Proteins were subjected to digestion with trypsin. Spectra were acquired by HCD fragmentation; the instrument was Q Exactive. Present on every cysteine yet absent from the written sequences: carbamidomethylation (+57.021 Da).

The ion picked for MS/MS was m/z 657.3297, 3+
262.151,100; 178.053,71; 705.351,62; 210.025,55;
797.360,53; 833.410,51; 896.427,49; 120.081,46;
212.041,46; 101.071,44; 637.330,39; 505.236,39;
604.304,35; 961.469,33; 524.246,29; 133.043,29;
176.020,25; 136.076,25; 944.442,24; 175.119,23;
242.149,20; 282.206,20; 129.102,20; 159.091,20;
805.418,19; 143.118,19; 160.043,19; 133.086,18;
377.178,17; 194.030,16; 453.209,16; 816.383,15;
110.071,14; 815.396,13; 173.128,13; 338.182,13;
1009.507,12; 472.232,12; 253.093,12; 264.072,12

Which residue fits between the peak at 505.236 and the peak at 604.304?
A residue mass of 99.068, that of valine (V), matches the observed gap of 99.068.

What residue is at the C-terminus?
Arginine, symbol R.

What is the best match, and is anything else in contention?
{"SLHDALCVLQQTVQDSR": "secure"}

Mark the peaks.
101.07 -> immonium Q | 110.07 -> immonium H | 133.04 -> immonium C(cam) | 173.13 -> a2 | 175.12 -> y1 | 242.15 -> LQ internal | 253.09 -> HD internal | 262.15 -> y2 | 338.18 -> b3 | 377.18 -> y3 | 453.21 -> b4 | 472.23 -> y8-H2O 2+ | 505.24 -> y4 | 524.25 -> b5 | 604.30 -> y5 | 637.33 -> b6 | 705.35 -> y6 | 797.36 -> b7 | 815.40 -> y7-H2O | 816.38 -> y7-NH3 | 833.41 -> y7 | 896.43 -> b8 | 944.44 -> y8-NH3 | 961.47 -> y8 | 1009.51 -> b9

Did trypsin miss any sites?
Zero.

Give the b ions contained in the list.
b3, b4, b5, b6, b7, b8 and b9.

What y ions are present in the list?
y1, y2, y3, y4, y5, y6, y7 and y8.

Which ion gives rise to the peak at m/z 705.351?
m/z 705.351 is labelled y6, which refers to the last 6 residues (TVQDSR), charge 1+.